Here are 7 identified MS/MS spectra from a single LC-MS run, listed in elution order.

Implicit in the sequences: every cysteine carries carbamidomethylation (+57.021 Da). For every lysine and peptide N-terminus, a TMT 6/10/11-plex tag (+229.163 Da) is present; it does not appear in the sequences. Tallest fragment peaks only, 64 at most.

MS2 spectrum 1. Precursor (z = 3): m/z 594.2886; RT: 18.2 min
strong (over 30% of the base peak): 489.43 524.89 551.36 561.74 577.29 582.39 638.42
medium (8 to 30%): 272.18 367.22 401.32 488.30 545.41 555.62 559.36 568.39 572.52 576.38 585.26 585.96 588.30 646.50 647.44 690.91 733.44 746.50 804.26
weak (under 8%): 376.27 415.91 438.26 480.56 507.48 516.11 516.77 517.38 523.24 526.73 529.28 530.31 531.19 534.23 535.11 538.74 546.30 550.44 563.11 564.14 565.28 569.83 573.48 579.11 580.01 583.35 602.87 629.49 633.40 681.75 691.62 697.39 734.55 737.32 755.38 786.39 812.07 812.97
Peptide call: QSTSSQEASSASEPR
Confidence: 90%
Alternatives: none found
Fragment assignments: 638.42 -> b11-H2O 2+ | 524.89 -> b8 2+ | 489.43 -> b7 2+ | 746.50 -> b13-H2O 2+ | 559.36 -> y5 | 488.30 -> y4 | 568.39 -> b9 2+ | 690.91 -> b12 2+ | 272.18 -> y2 | 647.44 -> b11 2+ | 733.44 -> y7 | 401.32 -> y3 | 646.50 -> y6 | 367.22 -> y7 2+ | 804.26 -> b14 2+ | 734.55 -> y7 M+1 | 633.40 -> b4

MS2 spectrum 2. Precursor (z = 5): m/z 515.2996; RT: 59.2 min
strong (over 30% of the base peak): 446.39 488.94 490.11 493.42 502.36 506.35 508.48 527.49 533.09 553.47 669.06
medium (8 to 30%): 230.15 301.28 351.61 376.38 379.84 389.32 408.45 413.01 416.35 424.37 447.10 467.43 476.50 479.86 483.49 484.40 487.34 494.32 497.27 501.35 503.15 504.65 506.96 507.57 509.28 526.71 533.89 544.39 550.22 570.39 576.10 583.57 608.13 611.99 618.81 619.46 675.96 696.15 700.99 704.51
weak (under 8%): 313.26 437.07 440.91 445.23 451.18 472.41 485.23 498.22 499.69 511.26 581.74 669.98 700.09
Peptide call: HVNKDLGNMEENKK
Confidence: 95%
Alternatives: none found
Fragment assignments: 488.94 -> y4 2+ | 553.47 -> y5 2+ | 446.39 -> b8 3+ | 533.09 -> b10 3+ | 669.06 -> b8 2+ | 376.38 -> y1 | 611.99 -> b7 2+ | 704.51 -> y8 2+ | 583.57 -> b6 2+ | 675.96 -> y7 2+ | 451.18 -> y7 3+

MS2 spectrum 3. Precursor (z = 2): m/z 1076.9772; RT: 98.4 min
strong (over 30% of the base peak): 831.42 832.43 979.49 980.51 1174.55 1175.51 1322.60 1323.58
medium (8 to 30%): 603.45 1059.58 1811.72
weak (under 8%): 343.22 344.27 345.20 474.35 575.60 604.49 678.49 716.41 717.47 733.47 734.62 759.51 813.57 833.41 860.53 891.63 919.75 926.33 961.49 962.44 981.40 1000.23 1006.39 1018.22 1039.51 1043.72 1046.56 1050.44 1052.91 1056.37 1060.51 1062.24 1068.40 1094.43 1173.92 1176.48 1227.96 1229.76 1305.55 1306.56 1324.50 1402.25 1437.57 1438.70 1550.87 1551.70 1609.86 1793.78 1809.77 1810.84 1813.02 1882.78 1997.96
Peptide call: DEELDPMDPSSYSDAPR
Confidence: 99%
Alternatives: none found
Fragment assignments: 831.42 -> b5 | 979.49 -> y9 | 1174.55 -> b8 | 1322.60 -> y12 | 832.43 -> b5 M+1 | 1059.58 -> b7 | 603.45 -> b3 | 343.22 -> y3 | 1810.84 -> b14 | 716.41 -> b4 | 1437.57 -> y13 | 474.35 -> b2 | 1438.70 -> y13 M+1 | 961.49 -> y9-H2O | 604.49 -> b3 M+1 | 1060.51 -> b7 M+1 | 1305.55 -> y12-NH3 | 717.47 -> b4 M+1 | 1306.56 -> y12-NH3 M+1

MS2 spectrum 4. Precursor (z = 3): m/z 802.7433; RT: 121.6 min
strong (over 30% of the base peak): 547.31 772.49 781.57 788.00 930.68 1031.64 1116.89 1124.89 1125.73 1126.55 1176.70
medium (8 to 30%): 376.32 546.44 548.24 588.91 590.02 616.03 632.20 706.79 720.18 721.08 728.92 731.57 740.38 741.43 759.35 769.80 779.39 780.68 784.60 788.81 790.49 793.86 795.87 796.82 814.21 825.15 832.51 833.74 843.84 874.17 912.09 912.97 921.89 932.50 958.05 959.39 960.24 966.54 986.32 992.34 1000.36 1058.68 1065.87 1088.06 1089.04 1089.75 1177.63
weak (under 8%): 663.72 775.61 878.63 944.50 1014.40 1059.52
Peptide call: DSDLATQNRPLWQCFLGR
Confidence: 99%
Alternatives: none found
Fragment assignments: 930.68 -> y15 2+ | 1176.70 -> y9 | 547.31 -> b3 | 1031.64 -> y17 2+ or b15 2+ | 788.00 -> y12 2+ | 1116.89 -> b17 2+ | 616.03 -> b9 2+ | 796.82 -> p-H2O 3+ | 1088.06 -> b16 2+ | 966.54 -> y7 | 1177.63 -> y9 M+1 | 814.21 -> b12 2+ | 832.51 -> b6 | 958.05 -> b14 2+ | 588.91 -> y9 2+ | 731.57 -> b5 | 874.17 -> y14 2+ | 548.24 -> b3 M+1

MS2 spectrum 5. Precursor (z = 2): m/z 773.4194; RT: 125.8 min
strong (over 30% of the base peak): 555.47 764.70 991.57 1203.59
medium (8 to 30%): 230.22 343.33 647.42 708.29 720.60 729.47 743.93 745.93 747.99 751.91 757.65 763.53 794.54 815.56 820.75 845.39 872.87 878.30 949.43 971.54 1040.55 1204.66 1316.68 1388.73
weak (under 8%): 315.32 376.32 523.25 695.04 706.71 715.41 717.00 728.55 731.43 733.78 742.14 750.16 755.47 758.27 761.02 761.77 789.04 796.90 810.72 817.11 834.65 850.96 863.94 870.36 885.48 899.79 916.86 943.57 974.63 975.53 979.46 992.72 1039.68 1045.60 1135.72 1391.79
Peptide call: LPDMEMVINVR
Confidence: 90%
Alternatives: none found
Fragment assignments: 1203.59 -> y10 | 764.70 -> p-H2O 2+ | 991.57 -> y8 | 555.47 -> b3 | 343.33 -> b1 | 815.56 -> b5 | 1204.66 -> y10 M+1 | 315.32 -> a1 | 1045.60 -> b7 | 731.43 -> y6 | 974.63 -> y8-NH3 | 992.72 -> y8 M+1

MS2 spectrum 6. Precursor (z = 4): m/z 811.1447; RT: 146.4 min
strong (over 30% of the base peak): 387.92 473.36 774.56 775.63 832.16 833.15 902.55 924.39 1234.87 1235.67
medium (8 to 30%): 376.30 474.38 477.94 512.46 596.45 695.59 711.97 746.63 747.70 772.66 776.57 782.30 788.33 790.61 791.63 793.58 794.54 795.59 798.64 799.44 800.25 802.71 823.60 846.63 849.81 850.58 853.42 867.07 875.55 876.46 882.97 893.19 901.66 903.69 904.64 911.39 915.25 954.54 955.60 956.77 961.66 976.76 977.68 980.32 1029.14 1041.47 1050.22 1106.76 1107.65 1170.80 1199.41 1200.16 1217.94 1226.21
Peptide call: ACDGGYTSSCFNLSAMFLQGAPGFPK
Confidence: 90%
Alternatives: none found
Fragment assignments: 774.56 -> y5 | 473.36 -> y2 | 832.16 -> b13 2+ | 1234.87 -> b21 2+ | 387.92 -> y5 2+ | 902.55 -> y7 | 790.61 -> y13 2+ | 875.55 -> b14 2+ | 474.38 -> y2 M+1 | 1050.22 -> b17 2+ | 1106.76 -> b18 2+ | 376.30 -> y1 | 976.76 -> b16 2+ | 903.69 -> y7 M+1 | 1041.47 -> b8 | 853.42 -> b6 | 954.54 -> b7 | 1170.80 -> b19 2+

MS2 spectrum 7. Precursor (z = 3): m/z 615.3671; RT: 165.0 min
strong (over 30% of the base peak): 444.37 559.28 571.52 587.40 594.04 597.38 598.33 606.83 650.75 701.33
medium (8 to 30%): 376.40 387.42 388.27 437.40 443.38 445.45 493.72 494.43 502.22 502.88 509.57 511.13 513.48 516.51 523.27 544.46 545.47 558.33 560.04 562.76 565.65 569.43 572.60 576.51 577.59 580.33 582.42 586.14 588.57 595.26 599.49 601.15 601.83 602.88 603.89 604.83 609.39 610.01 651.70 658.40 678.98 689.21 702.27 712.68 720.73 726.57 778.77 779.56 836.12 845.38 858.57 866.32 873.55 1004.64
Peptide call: QVVM(+15.99)AVLEALTGVLR
Confidence: 90%
Alternatives: none found
Fragment assignments: 594.04 -> b9 2+ | 701.33 -> b11 2+ | 444.37 -> y4 | 650.75 -> b10 2+ | 571.52 -> y11 2+ | 558.33 -> b8 2+ | 445.45 -> y4 M+1 | 493.72 -> b7 2+ | 387.42 -> y3 | 545.47 -> y5 | 873.55 -> b6 | 658.40 -> y6 | 858.57 -> y8

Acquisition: Sampled organism(s): Homo sapiens. Cleavage enzyme: trypsin. Mass spectrometer Orbitrap Fusion Lumos, fragmentation CID. Fragments were measured at unit resolution, so match them within 0.5 m/z.